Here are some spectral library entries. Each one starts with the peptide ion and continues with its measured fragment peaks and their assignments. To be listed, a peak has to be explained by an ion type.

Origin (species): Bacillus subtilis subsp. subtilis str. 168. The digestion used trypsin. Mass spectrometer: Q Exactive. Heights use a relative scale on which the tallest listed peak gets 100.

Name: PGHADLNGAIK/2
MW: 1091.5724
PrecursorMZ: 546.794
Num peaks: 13
110.072 100 Imm-H
129.103 77 y1-H2O
130.087 51 y1-NH3
147.113 85 y1
260.199 23 y2
292.142 23 b3
498.268 26 y10++
615.376 17 y6
730.406 24 y7
762.357 9 b8
801.446 57 y8
833.391 21 b9
938.504 71 y9
Estimated probability: 99%

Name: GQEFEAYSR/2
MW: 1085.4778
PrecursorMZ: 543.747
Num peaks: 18
102.055 7 Imm-E
112.087 7 Imm-R-NH3
120.081 22 Imm-F
129.113 6 Imm-R
136.076 28 Imm-Y
158.093 10 a2
169.061 67 b2-NH3
175.119 40 y1
186.087 79 b2
262.152 12 y2
298.103 19 b3-NH3
315.129 17 b3
348.154 7 int(FEA)
425.214 18 y3
496.249 60 y4
625.292 34 y5
772.362 63 y6
901.403 100 y7
Estimated probability: 99%

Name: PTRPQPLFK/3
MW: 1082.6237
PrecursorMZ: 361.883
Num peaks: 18
120.081 39 Imm-F
129.103 100 y1-H2O
130.087 18 y1-NH3
147.113 21 y1
171.113 2 a2
294.181 8 y2
355.207 1 b3
356.208 1 p-NH3+++
434.761 2 y7-NH3++
483.268 6 int(TRPQ)
485.280 2 y8-NH3++
504.320 2 y4
552.327 3 a5
580.321 33 b5
677.375 11 b6
762.464 8 a7
790.453 2 b7
986.582 20 y8
Estimated probability: 99%